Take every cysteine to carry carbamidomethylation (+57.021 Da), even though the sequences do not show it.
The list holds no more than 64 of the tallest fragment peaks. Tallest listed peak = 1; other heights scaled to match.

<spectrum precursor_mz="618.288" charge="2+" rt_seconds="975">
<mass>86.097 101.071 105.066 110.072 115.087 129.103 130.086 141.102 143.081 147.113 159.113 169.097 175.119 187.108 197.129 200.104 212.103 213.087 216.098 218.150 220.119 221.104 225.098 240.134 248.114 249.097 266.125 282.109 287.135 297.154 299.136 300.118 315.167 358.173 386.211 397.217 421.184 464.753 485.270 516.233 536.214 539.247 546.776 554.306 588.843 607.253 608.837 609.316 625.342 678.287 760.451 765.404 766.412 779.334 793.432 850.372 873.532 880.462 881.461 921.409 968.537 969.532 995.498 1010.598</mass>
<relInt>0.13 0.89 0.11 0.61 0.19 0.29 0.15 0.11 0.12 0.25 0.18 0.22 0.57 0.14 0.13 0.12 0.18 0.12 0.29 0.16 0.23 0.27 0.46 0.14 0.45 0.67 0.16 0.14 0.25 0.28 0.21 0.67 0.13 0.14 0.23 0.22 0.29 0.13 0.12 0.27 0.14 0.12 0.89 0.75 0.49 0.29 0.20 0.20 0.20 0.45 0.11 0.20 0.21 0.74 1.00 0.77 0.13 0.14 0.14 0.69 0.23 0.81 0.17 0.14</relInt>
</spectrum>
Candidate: VSQAATAADMDR (secure)
Modified residues: none
Calculated mass: 1234.5612 Da
Protein match: Sigma-54 dependent trancsriptional regulator, Fis family (MXAN_4339, Q1D4B1)
Protein's organism: Myxococcus xanthus
Residues the ladder does not order: V1-S2, M10-D11
Peak labels: {"y1": 175.119, "y3": 421.184, "y4": 536.214, "y5": 607.253, "y6": 678.287, "y7": 779.334, "y8": 850.372, "y9": 921.409, "b2": 187.108, "b3": 315.167, "y10-18(2+)": 516.233, "b2-18": 169.097, "b3-18": 297.154, "a2": 159.113, "internal SQA": 287.135, "internal SQAA": 358.173, "immonium Q": 101.071}

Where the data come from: Sample species: Myxococcus xanthus DK 1622. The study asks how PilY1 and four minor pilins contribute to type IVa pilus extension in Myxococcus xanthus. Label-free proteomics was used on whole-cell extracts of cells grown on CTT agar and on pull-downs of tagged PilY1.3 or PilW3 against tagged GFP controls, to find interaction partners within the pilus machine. The sample: strain: DK1622 derivative. The digest was prepared with trypsin. Instrument: Q Exactive.